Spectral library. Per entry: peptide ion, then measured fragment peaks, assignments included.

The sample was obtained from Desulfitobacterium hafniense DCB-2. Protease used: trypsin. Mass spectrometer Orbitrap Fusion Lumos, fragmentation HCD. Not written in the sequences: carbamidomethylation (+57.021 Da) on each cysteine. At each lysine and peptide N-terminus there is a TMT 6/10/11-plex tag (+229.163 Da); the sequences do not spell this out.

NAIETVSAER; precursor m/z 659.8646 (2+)
116.071 <9%>
158.093 <18%> y1-17
175.120 <96%> y1
188.160 <9%>
230.171 <67%> cleaved tag
269.125 <18%>
287.136 <15%> y2-17
316.220 <19%> a1
344.215 <52%> b1
358.174 <10%> y3-17
375.200 <9%> y3
387.257 <28%> a2
415.252 <59%> b2
445.206 <12%> y4-17
462.232 <12%> y4
500.342 <12%> a3
528.337 <45%> b3
561.302 <10%> y5
650.859 <15%> p-18(2+)
651.352 <19%> p-17(2+)
657.379 <73%> b4
662.349 <37%> y6
740.417 <29%> b5-18
758.427 <62%> b5
791.392 <27%> y7
829.501 <7%> a6
839.486 <13%> b6-18
857.496 <18%> b6
904.476 <25%> y8
926.518 <17%> b7-18
944.528 <22%> b7
975.513 <40%> y9
997.554 <11%> b8-18
1072.530 <9%>
1089.557 <33%>
1143.571 <18%>
1146.580 <15%>
1160.594 <65%>
1161.594 <100%>
1163.603 <67%>
Probability: 99%

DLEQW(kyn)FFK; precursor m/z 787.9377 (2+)
120.081 <11%> imm(F)
146.060 <9%>
173.150 <6%>
174.055 <7%>
176.160 <8%>
178.251 <27%>
186.153 <6%>
188.160 <12%>
230.171 <96%> cleaved tag
240.098 <8%>
273.213 <23%>
345.198 <100%> b1
376.277 <56%> y1
430.288 <24%> a2
458.283 <36%> b2
523.346 <45%> y2
559.331 <27%> a3
587.326 <68%> b3
604.352 <10%>
670.415 <36%> y3
687.389 <17%> a4
714.399 <8%>
715.384 <34%> b4
732.411 <79%>
843.462 <20%> y4-17
860.489 <22%> y4
905.459 <63%> b5
971.521 <8%> y5-17
988.548 <15%> y5
1024.531 <17%> a6
1052.528 <29%> b6
1117.591 <10%> y6
1171.602 <7%> a7
1199.596 <11%> b7
1230.673 <10%> y7
1345.699 <9%>
1416.740 <23%>
1417.737 <26%>
1419.746 <13%>
1420.747 <14%>
Probability: 90%